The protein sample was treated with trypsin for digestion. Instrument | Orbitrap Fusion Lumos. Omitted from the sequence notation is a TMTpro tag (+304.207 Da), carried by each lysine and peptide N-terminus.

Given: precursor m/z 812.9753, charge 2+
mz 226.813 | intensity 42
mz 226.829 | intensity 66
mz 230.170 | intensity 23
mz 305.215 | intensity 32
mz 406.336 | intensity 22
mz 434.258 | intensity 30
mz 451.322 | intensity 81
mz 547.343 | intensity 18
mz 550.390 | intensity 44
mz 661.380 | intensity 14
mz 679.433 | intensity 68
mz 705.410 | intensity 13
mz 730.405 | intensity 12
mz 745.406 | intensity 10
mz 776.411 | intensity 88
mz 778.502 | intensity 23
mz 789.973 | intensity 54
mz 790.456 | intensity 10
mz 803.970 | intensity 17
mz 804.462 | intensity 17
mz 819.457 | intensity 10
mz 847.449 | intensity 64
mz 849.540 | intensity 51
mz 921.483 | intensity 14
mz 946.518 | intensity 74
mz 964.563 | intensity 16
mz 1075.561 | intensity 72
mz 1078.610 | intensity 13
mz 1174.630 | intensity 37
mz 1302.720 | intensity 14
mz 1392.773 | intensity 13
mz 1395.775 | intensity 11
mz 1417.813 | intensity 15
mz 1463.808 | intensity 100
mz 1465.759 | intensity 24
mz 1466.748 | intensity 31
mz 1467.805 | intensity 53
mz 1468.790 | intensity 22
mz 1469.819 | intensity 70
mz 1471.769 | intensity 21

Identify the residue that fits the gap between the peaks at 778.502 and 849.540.
The residue mass of alanine (A) is 71.037, which matches the gap of 71.038.

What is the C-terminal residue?
K = lysine.

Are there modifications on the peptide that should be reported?
Yes. Modification entry: formylation on T1.

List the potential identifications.
T(fo)LNDAVEVK
Posterior probability: 90%
Lower-ranked matches: none

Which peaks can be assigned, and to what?
y1 at 451.322; y2 at 550.390; y3 at 679.433; y4 at 778.502; y5 at 849.540; y6 at 964.563; y7 at 1078.610; b1 at 434.258; b2 at 547.343; b3 at 661.380; b4 at 776.411; b5 at 847.449; b6 at 946.518; b7 at 1075.561; b8 at 1174.630; a5 at 819.457; prec-H2O^2+ at 803.970; prec-NH3^2+ at 804.462; tag ion at 305.215

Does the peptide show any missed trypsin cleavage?
It has none.